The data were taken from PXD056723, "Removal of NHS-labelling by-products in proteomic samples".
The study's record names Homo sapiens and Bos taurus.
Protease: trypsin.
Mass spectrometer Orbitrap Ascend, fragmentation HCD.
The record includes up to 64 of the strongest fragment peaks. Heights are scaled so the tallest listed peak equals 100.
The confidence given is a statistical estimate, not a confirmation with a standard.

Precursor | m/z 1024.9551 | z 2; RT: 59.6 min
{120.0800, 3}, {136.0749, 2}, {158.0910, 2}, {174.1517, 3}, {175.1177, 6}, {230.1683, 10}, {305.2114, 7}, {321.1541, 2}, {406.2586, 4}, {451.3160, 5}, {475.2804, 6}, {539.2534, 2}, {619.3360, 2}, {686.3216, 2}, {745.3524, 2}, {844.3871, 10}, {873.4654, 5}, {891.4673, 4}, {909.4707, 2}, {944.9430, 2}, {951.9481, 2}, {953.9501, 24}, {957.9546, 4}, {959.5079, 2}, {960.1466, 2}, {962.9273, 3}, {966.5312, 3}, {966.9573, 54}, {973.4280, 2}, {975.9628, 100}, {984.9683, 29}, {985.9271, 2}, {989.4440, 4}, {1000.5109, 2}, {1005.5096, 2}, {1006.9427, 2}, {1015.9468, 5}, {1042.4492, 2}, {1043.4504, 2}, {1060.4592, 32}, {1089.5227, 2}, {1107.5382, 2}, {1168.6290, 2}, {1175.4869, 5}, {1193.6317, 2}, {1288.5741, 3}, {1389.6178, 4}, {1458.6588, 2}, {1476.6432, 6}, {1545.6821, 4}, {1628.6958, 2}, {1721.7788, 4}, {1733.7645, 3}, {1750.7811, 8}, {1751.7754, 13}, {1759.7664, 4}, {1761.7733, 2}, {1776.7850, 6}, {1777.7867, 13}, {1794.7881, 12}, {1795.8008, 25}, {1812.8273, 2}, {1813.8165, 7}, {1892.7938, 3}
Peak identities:
975.9628	precursor-98^2+
1060.4592	y9
844.3871	y7
305.2114	tag ion
175.1177	y1
1476.6432	y13
475.2804	b2-98
1015.9468	precursor-18^2+
1175.4869	y10
406.2586	b1
1389.6178	y12
1545.6821	y14-98
891.4673	b6-98
989.4440	b6
1288.5741	y11
120.0800	F immonium
1043.4504	y9-18 M+1
136.0749	Y immonium
1042.4492	y9-18
539.2534	y4
686.3216	y5
321.1541	y2-17
1107.5382	b8-98
158.0910	y1-17
973.4280	y8
Best match: [+304.2071]-TS[+79.9663]STLDSEGTFNSYR
ID confidence: 95%
Next best: nothing close
PTMs: a TMTpro tag on the N-terminus and phosphorylation on S2
Formula: C77[13C]7H131N20[15N]2O35P
Theoretical neutral mass: 2047.9060 Da
Precursor mass error: -5.1 ppm
Intensity explained: 45%
Bonds covered: 11 of 14
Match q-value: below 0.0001
Observed mass: 2047.896 Da
Residues the ladder does not order: G9-T10, N12-Y14